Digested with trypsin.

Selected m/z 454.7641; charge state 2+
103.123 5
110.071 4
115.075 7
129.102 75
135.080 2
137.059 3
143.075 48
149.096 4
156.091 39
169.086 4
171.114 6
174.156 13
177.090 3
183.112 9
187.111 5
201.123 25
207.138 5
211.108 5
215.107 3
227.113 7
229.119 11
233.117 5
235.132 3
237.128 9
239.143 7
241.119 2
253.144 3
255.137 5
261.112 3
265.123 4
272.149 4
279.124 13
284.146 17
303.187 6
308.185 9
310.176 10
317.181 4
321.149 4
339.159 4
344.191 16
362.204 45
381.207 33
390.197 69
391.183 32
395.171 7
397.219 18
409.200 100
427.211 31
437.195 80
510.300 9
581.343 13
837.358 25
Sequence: EVVALLGAH (firm, 99%)
Molecular formula: C41H69N11O12; Matched intensity: 16%
Labelled peaks: imm. H = 110.071, a2 = 201.123, b2-H2O = 211.108, y2 = 227.113, b2 = 229.119, b3-H2O = 310.176, b4-H2O = 381.207, y4 = 397.219, y5 = 510.300, y6 = 581.343